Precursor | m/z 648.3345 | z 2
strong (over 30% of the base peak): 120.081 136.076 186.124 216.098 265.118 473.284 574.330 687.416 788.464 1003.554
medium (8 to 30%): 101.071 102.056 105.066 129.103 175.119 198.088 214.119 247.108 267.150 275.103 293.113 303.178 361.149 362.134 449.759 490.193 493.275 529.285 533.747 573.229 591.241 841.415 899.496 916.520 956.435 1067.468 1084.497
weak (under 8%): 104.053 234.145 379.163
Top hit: EYSQTLTGLQR (0.99)
PTMs: none
Elemental formula: C55H90N16O20
Calculated monoisotopic mass: 1294.6517 Da
Mass error: +2.1 ppm
Bonds covered: 8 of 10
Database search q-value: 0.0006
Source protein: Fibronectin type-III domain-containing protein (WBGene00107389, A0A8R1UDF7)
Location: 825-835
Protein's organism: Pristionchus pacificus
Residues whose order the peaks leave open: E1-Y2, G8-L9
Interpreted peaks:
imm. Q 101.071
a1 102.056
imm. Y 136.076
y1 175.119
internal SQ-H2O 198.088
internal SQ 216.098
a2 265.118
b2-H2O 275.103
b2 293.113
y2 303.178
internal YSQ-H2O 361.149
b3-H2O 362.134
internal YSQ 379.163
y8-H2O(2+) 449.759
y4 473.284
b4-H2O 490.193
y9-H2O(2+) 493.275
y5 574.330
b5-H2O 591.241
y6 687.416
y7 788.464
y8-NH3 899.496
y8 916.520
y9 1003.554

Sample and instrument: Species listed for the study: Caenorhabditis briggsae and Pristionchus pacificus. Conditions of this sample: material: whole animals (gravid adults); genotype: wild type; treatment: IgG control (rabbit IgG); time: adult; extract: immunoprecipitation. Peptides were produced with trypsin as the protease. Fragment spectra were generated by HCD and measured on Q Exactive Plus.